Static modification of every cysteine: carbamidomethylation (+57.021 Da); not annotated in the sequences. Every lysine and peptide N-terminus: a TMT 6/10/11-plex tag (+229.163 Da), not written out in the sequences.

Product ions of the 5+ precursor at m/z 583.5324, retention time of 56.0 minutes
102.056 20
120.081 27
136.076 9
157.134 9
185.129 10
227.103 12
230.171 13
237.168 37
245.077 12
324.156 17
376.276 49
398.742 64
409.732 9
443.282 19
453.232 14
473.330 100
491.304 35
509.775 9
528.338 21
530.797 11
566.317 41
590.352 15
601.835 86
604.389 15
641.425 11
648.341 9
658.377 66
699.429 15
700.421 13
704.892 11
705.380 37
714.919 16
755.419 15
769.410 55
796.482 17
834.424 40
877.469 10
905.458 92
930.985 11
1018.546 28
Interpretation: GVAALTTDPAVQAIVLDTASDALDK
Probability correct: 90%
PTMs: only the fixed ones
Elemental formula: C122[13C]8H219N29[15N]2O43
Error: +4.9 ppm
Intensity explained: 14%
Cleavages seen: 6 of 24
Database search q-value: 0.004
Precursor neutral mass: 2912.626 Da
Peak assignments:
* 376.276 = y1
* 491.304 = y2
* 528.338 = b4
* 604.389 = y3
* 230.171 = tag ion
* 641.425 = b5
* 877.469 = y6

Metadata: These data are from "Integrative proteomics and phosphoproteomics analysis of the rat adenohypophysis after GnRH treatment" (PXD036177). The sample comes from Rattus norvegicus. Experimental condition: material: adenohypophysis; multiplexed conditions: negative control and GnRH (gonadorelin) treated. Protease for the digest: trypsin. The peptide ions were fragmented by HCD; the mass spectrometer was Q Exactive HF.